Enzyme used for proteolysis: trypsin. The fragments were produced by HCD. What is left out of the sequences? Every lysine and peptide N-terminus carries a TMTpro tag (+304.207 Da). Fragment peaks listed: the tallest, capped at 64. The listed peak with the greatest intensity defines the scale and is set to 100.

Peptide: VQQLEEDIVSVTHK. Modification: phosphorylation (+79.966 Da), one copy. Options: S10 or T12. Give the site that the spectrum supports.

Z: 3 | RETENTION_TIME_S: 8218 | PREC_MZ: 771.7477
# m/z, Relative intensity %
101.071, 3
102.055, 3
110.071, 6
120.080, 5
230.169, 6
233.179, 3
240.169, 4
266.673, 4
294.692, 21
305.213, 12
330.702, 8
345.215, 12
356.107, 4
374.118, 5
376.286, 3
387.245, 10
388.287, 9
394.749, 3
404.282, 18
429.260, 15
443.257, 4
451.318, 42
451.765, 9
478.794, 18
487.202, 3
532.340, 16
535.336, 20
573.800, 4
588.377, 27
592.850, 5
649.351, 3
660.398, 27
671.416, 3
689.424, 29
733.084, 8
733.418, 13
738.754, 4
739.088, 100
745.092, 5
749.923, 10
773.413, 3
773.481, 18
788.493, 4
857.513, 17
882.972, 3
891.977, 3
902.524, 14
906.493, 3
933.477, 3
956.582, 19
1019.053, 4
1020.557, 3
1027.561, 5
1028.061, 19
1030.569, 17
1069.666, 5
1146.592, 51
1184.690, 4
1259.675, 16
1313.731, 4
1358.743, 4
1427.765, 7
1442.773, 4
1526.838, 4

Looking at y3++ at 345.215, y3 at 689.424 and y4 at 788.493, the match is with S10, not with T12. So it is S10: VQQLEEDIVS(+79.97)VTHK.

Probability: 0.99
Peaks accounted for: immonium Q = 101.071 | immonium E = 102.055 | immonium H = 110.071 | y2++ = 294.692 | tag ion = 305.213 | y3++ = 345.215 | internal EED-H2O = 356.107 | internal EED = 374.118 | a1 = 376.286 | y4++ = 394.749 | b1 = 404.282 | y5-H3PO4++ = 429.260 | y1 = 451.318 | y6-H3PO4++ = 478.794 | internal LEED = 487.202 | b2 = 532.340 | y7-H3PO4++ = 535.336 | y2 = 588.377 | y8-H3PO4++ = 592.850 | b3 = 660.398 | y3-H2O = 671.416 | y3 = 689.424 | precursor-H3PO4+++ = 739.088 | b4 = 773.481 | y4 = 788.493 | y5-H3PO4 = 857.513 | b13-H3PO4++ = 882.972 | b5 = 902.524 | y13-H3PO4++ = 906.493 | y6-H3PO4 = 956.582 | y7-H3PO4 = 1069.666 | b7 = 1146.592 | y8-H3PO4 = 1184.690 | b8 = 1259.675 | y9-H3PO4 = 1313.731 | b9 = 1358.743 | b10-H3PO4 = 1427.765 | y10-H3PO4 = 1442.773 | b11-H3PO4 = 1526.838